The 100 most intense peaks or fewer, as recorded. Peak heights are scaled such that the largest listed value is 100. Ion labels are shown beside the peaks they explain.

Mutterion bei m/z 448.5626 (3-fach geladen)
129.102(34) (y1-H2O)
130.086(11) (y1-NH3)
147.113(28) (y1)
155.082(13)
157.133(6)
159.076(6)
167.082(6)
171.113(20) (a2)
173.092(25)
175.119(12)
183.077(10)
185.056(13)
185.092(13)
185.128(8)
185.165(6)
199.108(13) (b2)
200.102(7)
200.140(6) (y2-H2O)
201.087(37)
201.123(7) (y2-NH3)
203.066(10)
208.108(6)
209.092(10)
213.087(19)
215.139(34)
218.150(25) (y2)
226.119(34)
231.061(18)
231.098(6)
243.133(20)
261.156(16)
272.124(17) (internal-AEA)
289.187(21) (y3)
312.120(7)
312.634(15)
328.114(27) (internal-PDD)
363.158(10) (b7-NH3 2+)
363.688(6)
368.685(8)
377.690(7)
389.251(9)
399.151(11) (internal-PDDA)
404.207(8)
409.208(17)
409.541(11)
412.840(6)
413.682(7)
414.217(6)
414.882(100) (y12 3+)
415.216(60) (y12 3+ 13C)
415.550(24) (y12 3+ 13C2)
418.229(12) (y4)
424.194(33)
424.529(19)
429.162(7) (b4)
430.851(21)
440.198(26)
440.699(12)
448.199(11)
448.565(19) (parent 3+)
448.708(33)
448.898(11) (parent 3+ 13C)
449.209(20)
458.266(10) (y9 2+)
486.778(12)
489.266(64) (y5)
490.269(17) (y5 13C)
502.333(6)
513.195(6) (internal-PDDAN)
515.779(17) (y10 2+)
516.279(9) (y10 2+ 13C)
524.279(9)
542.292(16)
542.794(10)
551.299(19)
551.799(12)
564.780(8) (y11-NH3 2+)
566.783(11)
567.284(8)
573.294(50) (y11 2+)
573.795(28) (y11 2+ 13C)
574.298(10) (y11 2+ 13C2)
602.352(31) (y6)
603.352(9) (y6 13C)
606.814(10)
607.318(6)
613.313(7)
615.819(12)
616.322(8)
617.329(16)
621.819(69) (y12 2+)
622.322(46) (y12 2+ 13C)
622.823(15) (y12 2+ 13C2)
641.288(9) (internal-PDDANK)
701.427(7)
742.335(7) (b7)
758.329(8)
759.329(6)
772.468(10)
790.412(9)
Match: TPDDANKIAEAAK [99%]
Mods: none; Molecular formula: C56H94N16O22; Calculated monoisotopic mass: 1342.6729 Da; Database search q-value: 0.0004

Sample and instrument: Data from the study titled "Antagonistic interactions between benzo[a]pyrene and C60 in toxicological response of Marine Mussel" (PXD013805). The sample comes from Mytilus galloprovincialis. Sample conditions: material: digestive gland. The protease here was trypsin. Acquired on LTQ Orbitrap Velos.